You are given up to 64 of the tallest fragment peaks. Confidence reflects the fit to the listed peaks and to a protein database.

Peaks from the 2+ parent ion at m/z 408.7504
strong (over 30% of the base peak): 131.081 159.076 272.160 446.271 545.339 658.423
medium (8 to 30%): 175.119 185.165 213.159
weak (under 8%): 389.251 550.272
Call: SALVGLTR
How sure: strong
Close rivals: none close
PTMs: none; Elemental formula: C35H65N11O11; Calculated monoisotopic mass: 815.4865 Da; Measured neutral mass: 815.486 Da; Order not shown by the fragments: S1-A2, L6-T7
Annotation: 131.081 [a2]; 159.076 [b2]; 175.119 [y1]; 185.165 [int LV-28]; 213.159 [int LV]; 272.160 [b3]; 389.251 [y3]; 446.271 [y4]; 545.339 [y5]; 658.423 [y6]

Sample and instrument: Recorded for this sample: material: biological traces on historical clothing; extract: SDS-PAGE single band, trypsin digest. The peptides result from digestion with trypsin. Instrument | Orbitrap Astral.